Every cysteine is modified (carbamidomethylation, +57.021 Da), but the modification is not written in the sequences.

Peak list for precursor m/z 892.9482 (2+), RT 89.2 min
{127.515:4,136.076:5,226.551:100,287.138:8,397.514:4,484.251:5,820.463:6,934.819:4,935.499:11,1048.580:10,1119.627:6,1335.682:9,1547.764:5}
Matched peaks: 820.463: y7, 935.499: y8 +D, 1048.580: y9 +I, 1119.627: y10 +A, 1335.682: y12 +DT, 287.138: b3 +TGQ, 136.076: immonium Y
Rank 1: TGQYDTAIDVLFQSAR [90%]
PTMs: none; Chemical formula: C78H121N21O27; Calculated mass: 1783.8741 Da; Intensity explained: 31%; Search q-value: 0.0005; Measured neutral mass: 1783.882 Da

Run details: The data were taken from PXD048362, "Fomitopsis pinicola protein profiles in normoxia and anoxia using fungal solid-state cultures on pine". In terms of species, the sample is from Fomitopsis pinicola. Digestion enzyme: trypsin. Measurements were performed with Orbitrap Exploris 480 as the instrument.